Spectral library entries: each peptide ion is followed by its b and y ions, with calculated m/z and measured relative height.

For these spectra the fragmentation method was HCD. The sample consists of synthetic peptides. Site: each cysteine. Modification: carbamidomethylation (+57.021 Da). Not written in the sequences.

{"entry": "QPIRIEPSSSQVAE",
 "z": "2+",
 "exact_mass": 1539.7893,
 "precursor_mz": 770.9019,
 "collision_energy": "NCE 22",
 "mz": [148.060, 219.098, 318.166, 339.203, 446.225, 495.304, 533.257, 548.293, 601.804, 608.388, 612.323, 620.289, 661.857, 697.375, 706.873, 707.321, 737.430, 804.373, 834.483, 921.515, 933.416, 1008.547, 1095.579, 1202.601, 1223.638, 1322.706],
 "y": [10, 36, 17, 3, 6, 1, 4, 7, 1, 4, 53, 3, 100, 60, 2, 1, 31, 43, 1, 3, 4, 5, 5, 2, 15, 9],
 "assignment": ["y1", "y2", "y3", "b3", "y4", "b4", "y5", "b10 2+", "y11 2+", "b5", "b11 2+", "y6", "b12 2+", "b13 2+", "y13 2+", "y7", "b6", "y8", "b7", "b8", "y9", "b9", "b10", "y11", "b11", "b12"]}

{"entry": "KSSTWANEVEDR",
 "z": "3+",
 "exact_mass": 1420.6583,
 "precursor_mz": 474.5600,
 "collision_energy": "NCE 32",
 "mz": [175.119, 216.134, 259.632, 290.146, 295.650, 303.166, 331.169, 381.175, 388.190, 404.214, 419.188, 452.712, 518.257, 560.257, 590.293, 647.289, 647.299, 661.330, 761.342, 775.373, 832.380, 904.416],
 "y": [34, 3, 3, 33, 5, 2, 1, 1, 1, 9, 100, 3, 56, 1, 18, 23, 23, 15, 23, 9, 6, 7],
 "assignment": ["y1", "b2", "y4 2+", "y2", "b5 2+", "b3", "b6 2+", "y6 2+", "b7 2+", "b4", "y3", "b8 2+", "y4", "y9 2+", "b5", "y11 2+", "y5", "b6", "y6", "b7", "y7", "b8"]}

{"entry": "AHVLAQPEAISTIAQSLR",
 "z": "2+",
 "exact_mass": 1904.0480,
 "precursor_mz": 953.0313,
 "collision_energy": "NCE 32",
 "mz": [175.119, 209.103, 308.172, 421.256, 492.293, 574.331, 620.352, 875.495, 917.484, 917.513, 1059.616, 1188.658, 1285.711, 1413.770, 1484.807, 1597.891, 1696.959],
 "y": [7, 44, 65, 18, 24, 4, 23, 7, 4, 4, 8, 4, 100, 24, 30, 18, 8],
 "assignment": ["y1", "b2", "b3", "b4", "b5", "y5", "b6", "y8", "b9", "y17 2+", "y10", "y11", "y12", "y13", "y14", "y15", "y16"]}

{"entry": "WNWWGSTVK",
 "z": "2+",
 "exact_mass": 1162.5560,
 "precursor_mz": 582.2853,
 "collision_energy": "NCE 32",
 "mz": [147.113, 246.181, 301.130, 339.184, 347.229, 432.224, 434.261, 487.209, 491.282, 677.362, 863.441, 977.484],
 "y": [24, 14, 54, 1, 14, 1, 16, 11, 100, 93, 78, 37],
 "assignment": ["y1", "y2", "b2", "y6 2+", "y3", "y7 2+", "y4", "b3", "y5", "y6", "y7", "y8"]}

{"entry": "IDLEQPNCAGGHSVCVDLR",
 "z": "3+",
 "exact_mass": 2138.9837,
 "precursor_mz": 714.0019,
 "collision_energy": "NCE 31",
 "mz": [175.119, 229.118, 288.203, 342.202, 403.230, 471.245, 550.269, 585.788, 599.304, 662.329, 665.803, 696.356, 722.825, 761.397, 771.351, 835.380, 848.429, 899.902, 1013.957, 1099.531, 1170.568],
 "y": [13, 35, 48, 14, 3, 11, 8, 4, 8, 6, 8, 6, 4, 6, 100, 6, 11, 10, 7, 10, 6],
 "assignment": ["y1", "b2", "y2", "b3", "y3", "b4", "y10 2+", "y11 2+", "b5", "y5", "y12 2+", "b6", "y13 2+", "y6", "y14 2+", "y15 2+", "y7", "y16 2+", "y18 2+", "y10", "y11"]}

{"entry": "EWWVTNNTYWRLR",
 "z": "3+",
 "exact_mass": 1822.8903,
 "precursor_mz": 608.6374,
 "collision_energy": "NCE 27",
 "mz": [175.119, 316.129, 397.227, 502.208, 504.772, 561.794, 612.318, 661.852, 754.891, 847.931],
 "y": [3, 8, 1, 2, 2, 15, 100, 73, 89, 1],
 "assignment": ["y1", "b2", "y5 2+", "b3", "y7 2+", "y8 2+", "y9 2+", "y10 2+", "y11 2+", "y12 2+"]}

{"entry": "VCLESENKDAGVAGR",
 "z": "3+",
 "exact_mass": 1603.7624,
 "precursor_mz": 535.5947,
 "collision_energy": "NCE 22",
 "mz": [175.119, 201.627, 230.137, 232.140, 260.106, 265.656, 303.178, 373.190, 387.217, 402.246, 444.238, 459.267, 480.726, 502.233, 508.760, 530.305, 538.240, 552.276, 573.758, 589.265, 602.269, 616.797, 645.331, 651.803, 673.339, 687.322, 718.308, 753.354, 773.426, 832.351, 960.445, 1075.472, 1103.544, 1146.510, 1203.531],
 "y": [1, 1, 1, 1, 26, 1, 5, 5, 1, 2, 4, 9, 1, 3, 2, 3, 5, 14, 4, 1, 1, 27, 4, 1, 100, 1, 1, 32, 1, 1, 1, 1, 1, 1, 1],
 "assignment": ["y1", "y4 2+", "y5 2+", "y2", "b2", "y6 2+", "y3", "b3", "y8 2+", "y4", "y9 2+", "y5", "b8 2+", "b4", "y10 2+", "y6", "b9 2+", "y11 2+", "b10 2+", "b5", "b11 2+", "y12 2+", "y7", "b12 2+", "y13 2+", "b13 2+", "b6", "y14 2+", "y8", "b7", "b8", "b9", "y11", "b10", "b11"]}